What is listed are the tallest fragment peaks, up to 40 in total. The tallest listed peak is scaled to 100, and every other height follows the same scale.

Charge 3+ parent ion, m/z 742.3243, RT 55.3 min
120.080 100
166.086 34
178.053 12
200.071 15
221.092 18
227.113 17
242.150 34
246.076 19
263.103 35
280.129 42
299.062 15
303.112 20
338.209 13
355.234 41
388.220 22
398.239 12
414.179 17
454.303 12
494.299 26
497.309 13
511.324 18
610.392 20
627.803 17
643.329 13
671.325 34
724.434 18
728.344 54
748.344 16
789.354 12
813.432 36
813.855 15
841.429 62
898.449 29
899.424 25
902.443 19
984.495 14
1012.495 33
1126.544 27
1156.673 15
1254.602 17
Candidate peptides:
1. GNSR[Methyl]GGGAGLGNNQGSNMGGGMNF (prob. 35%)
Peaks accounted for: F immonium 120.08; y1 166.09; int AGL 242.15; y2-NH3 263.10; y2 280.13; int NMG 303.11; b14 2+ 627.80; a8 643.33; b8 671.33; b9 728.34; b17-NH3 2+ 748.34; a10 813.43; b18-NH3 2+ 813.86; b10 841.43; b11 898.45; a12 984.50; b12 1012.50; b13 1126.54; b14 1254.60

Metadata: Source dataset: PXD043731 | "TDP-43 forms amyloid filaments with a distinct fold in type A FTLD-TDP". organism=Homo sapiens. Enzymatic digestion was performed using chymotrypsin. MS2 spectra: HCD, acquired on Orbitrap Eclipse.